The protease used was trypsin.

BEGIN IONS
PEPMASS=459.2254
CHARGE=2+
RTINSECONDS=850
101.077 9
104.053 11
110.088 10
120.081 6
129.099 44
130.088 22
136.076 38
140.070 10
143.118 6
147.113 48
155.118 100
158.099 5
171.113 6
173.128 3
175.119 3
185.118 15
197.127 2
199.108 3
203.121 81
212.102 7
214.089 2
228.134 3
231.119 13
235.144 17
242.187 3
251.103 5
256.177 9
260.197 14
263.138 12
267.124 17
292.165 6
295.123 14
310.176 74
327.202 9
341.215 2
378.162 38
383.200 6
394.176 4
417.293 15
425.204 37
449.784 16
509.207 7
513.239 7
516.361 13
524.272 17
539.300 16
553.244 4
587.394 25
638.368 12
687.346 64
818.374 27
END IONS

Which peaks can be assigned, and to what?
147.11: y_1, 310.18: y_2, 425.20: y_3, 524.27: y_4, 687.35: y_5, 818.37: y_6, 231.12: b_2, 394.18: b_3, 130.09: y_1-NH3, 292.17: y_2-H2O, 203.12: a_2, 235.14: int(YV-CO), 263.14: int(YV), 509.21: int(MYVD), 104.05: immonium M, 136.08: immonium Y

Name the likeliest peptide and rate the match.
VMYVDYK (very strong)